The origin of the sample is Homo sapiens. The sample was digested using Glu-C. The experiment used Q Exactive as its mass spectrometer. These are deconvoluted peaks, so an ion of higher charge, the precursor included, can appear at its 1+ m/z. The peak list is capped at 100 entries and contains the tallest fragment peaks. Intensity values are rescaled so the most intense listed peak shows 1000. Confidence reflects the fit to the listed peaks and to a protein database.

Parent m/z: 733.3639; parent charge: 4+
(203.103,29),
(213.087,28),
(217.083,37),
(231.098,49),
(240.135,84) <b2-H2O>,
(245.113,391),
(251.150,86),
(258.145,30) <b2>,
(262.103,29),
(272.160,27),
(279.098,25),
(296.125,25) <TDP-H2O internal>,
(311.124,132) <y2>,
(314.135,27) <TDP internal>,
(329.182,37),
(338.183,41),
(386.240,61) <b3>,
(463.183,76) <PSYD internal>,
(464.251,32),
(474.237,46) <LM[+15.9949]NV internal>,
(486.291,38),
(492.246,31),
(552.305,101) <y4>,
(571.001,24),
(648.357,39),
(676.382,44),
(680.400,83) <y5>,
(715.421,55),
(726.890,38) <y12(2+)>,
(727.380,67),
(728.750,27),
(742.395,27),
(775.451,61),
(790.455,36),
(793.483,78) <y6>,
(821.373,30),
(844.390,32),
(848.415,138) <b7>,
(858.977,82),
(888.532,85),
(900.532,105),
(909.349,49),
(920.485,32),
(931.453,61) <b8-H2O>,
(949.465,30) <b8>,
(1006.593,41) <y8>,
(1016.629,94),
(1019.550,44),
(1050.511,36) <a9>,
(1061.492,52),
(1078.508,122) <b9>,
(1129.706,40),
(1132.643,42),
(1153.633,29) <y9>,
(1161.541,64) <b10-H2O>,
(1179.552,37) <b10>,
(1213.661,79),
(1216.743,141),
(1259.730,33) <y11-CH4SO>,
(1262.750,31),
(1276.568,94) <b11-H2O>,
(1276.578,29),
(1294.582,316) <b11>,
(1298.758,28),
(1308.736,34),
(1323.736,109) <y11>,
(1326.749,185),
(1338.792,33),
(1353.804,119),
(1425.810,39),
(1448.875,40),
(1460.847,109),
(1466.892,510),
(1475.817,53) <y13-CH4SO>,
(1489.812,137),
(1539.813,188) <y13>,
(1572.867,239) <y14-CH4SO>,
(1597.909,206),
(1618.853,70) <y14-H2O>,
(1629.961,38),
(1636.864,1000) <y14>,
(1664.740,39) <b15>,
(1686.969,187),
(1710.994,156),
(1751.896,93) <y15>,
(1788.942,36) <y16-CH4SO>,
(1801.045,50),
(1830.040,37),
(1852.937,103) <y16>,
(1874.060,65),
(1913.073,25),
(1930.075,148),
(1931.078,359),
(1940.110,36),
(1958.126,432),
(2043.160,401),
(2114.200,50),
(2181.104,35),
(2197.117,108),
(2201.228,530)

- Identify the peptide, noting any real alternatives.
  KEKPSYDTETDPSEGLM[+15.9949]NVLKKIYE
Reliability: very high, 99%
Also possible: none

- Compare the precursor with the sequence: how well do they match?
  Calculated m/z 733.3639 implies an error of -0.1 ppm.